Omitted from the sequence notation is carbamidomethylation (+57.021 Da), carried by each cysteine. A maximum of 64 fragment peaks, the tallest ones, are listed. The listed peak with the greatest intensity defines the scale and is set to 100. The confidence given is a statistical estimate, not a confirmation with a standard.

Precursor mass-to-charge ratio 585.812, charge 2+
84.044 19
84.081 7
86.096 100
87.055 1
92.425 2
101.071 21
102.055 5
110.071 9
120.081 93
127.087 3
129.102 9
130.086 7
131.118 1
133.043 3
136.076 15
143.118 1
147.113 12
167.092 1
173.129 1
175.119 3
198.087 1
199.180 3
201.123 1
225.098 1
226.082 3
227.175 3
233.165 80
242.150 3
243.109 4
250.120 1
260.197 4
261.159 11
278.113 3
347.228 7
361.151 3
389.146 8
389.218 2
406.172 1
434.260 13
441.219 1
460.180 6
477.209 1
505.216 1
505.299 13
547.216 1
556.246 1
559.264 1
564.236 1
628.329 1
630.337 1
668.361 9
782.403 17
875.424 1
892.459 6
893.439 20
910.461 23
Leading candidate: FIQNYASSLK
ID confidence: 0.99
Competing matches: none
Chemical formula: C54H83N13O16
Backbone bonds with an ion: 8 of 9
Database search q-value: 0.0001
Residues the ladder does not order: F1-I2
Annotation:
ion	m/z
imm. Q-NH3	84.044
imm. K-NH3	84.081
imm. L/I	86.096
imm. N	87.055
imm. Q	101.071
imm. F	120.081
y1-H2O	129.102
y1-NH3	130.086
imm. Y	136.076
y1	147.113
int SL-CO	173.129
int SL	201.123
a2	233.165
int IQ	242.150
int QN	243.109
int NY-CO	250.120
y2	260.197
b2	261.159
int NY	278.113
y3	347.228
b3	389.218
int QNY	406.172
y4	434.260
int QNYA	477.209
y5	505.299
y6	668.361
y7	782.403
y8-H2O	892.459
y8-NH3	893.439
y8	910.461

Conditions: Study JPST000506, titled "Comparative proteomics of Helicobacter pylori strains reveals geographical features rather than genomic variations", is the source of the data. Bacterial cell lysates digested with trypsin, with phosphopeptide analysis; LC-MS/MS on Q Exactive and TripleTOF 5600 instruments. Experimental condition: organism: Helicobacter pylori. The peptides result from digestion with trypsin.